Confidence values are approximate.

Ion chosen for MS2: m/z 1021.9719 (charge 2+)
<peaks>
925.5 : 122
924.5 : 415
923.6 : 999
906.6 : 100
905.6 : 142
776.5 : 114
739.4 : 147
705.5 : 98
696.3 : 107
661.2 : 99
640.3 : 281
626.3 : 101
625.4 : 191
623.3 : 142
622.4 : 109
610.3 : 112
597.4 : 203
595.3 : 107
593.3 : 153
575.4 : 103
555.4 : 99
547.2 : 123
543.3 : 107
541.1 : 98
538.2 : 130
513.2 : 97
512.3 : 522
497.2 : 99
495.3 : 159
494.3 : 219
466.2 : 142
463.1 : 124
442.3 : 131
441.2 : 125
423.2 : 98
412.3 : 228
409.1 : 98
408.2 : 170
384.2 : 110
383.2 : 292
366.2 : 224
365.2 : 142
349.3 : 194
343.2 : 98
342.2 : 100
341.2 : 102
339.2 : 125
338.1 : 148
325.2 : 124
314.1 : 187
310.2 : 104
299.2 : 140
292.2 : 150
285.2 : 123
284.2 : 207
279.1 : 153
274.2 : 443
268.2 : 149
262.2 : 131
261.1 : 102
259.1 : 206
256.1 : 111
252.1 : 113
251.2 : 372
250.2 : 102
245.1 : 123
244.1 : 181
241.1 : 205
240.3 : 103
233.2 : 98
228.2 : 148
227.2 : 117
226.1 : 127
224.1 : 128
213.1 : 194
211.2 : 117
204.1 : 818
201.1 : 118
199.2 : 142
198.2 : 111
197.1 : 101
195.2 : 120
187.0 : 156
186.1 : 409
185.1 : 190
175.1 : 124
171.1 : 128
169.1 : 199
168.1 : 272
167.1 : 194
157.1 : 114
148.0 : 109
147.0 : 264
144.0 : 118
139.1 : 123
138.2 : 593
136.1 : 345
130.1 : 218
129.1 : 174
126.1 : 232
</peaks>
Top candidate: S(ph)PTDEIANLVPSVQYSDK (favoured) or SPT(ph)DEIANLVPSVQYSDK (outside chance)
Protein match: Adenylate cyclase type 9 (Adcy9, P51830)
Residues: 1273-1290
Organism: Mus musculus
Neutral mass: 2041.929 Da
Peaks accounted for, taking the likeliest candidate:
- 129.1: y1-H2O
- 130.1: y1-NH3
- 136.1: Imm-Y
- 167.1: b2-H3PO4
- 244.1: y2-H2O
- 262.2: y2
- 268.2: b3-H3PO4
- 338.1: a3
- 349.3: y3
- 366.2: b3
- 383.2: b4-H3PO4
- 463.1: b4-H2O
- 494.3: y4-H2O
- 512.3: y4
- 513.2: y4 isotope
- 610.3: b5
- 623.3: y5-NH3
- 625.4: b6-H3PO4
- 626.3: b6-H3PO4 isotope
- 640.3: y5
- 696.3: b7-H3PO4
- 739.4: y6
- 923.6: y8
- 924.5: y8 isotope

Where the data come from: Species of origin: Mus musculus. Instrument = Orbitrap Fusion Lumos. Fragment masses are of low resolution, good to about 0.5 m/z.